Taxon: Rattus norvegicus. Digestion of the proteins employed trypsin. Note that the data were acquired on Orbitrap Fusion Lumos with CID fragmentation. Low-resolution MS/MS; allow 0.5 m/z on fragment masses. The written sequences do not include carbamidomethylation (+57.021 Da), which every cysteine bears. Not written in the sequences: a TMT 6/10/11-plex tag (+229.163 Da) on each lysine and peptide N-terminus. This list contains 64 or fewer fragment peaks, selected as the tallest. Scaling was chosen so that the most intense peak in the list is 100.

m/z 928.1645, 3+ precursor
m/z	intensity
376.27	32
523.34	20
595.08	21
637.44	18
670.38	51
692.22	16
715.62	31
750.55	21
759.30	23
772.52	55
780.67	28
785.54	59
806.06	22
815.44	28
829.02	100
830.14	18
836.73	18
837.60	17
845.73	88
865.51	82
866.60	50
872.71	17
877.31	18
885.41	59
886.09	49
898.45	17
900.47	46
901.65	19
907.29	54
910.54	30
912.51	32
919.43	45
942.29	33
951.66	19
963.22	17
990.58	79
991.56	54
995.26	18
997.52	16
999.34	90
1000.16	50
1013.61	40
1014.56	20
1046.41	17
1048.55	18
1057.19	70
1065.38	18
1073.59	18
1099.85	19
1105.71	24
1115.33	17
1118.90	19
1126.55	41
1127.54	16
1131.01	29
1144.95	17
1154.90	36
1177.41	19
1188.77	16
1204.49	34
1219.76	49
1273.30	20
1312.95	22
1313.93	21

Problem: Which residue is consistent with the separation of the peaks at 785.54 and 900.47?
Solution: The spacing comes out at 114.93. That corresponds to aspartate (D), residue mass 115.03.

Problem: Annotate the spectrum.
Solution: 376.27: y1, 523.34: y2, 595.08: b8^2+, 670.38: y3, 715.62: b10^2+, 772.52: b11^2+, 785.54: y4, 829.02: b12^2+, 885.41: b13^2+, 900.47: y5, 901.65: y5 isotope, 942.29: b14^2+, 999.34: b15^2+, 1013.61: y6, 1014.56: y6 isotope, 1046.41: y15^2+, 1057.19: b16^2+, 1126.55: y7, 1127.54: y7 isotope, 1131.01: b17^2+, 1204.49: b18^2+, 1219.76: y18^2+

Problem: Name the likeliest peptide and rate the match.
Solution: DAFERNPELQNLLLDDFFK (prob. 0.99)

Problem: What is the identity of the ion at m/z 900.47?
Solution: The ion y5 gives the peak at m/z 900.47; it corresponds to the last 5 residues (DDFFK), charge 1+.